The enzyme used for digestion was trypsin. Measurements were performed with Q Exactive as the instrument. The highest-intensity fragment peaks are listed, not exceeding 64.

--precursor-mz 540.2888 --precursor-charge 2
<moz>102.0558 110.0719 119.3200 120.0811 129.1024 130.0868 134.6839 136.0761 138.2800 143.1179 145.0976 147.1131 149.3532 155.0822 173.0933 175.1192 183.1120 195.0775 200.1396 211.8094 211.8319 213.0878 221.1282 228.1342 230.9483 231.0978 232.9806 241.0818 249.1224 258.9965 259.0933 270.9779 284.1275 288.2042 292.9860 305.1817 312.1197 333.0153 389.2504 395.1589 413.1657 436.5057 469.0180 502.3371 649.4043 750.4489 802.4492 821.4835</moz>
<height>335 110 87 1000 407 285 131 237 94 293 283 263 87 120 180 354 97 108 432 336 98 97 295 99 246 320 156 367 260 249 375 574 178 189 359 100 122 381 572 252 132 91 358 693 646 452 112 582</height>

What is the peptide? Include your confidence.
EEATFLTIR
Estimated probability: 0.99

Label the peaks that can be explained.
102.0558 [a1], 120.0811 [imm F], 145.0976 [internal-AT-CO], 155.0822 [internal-AT-H2O], 173.0933 [internal-AT], 175.1192 [y1], 221.1282 [internal-TF-CO], 231.0978 [a2], 241.0818 [b2-H2O], 249.1224 [internal-TF], 259.0933 [b2], 288.2042 [y2], 312.1197 [b3-H2O], 389.2504 [y3], 413.1657 [b4-H2O], 502.3371 [y4], 649.4043 [y5], 750.4489 [y6], 821.4835 [y7]

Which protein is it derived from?
Probable tRNA sulfurtransferase (thiI, O34595), residues 156 to 164.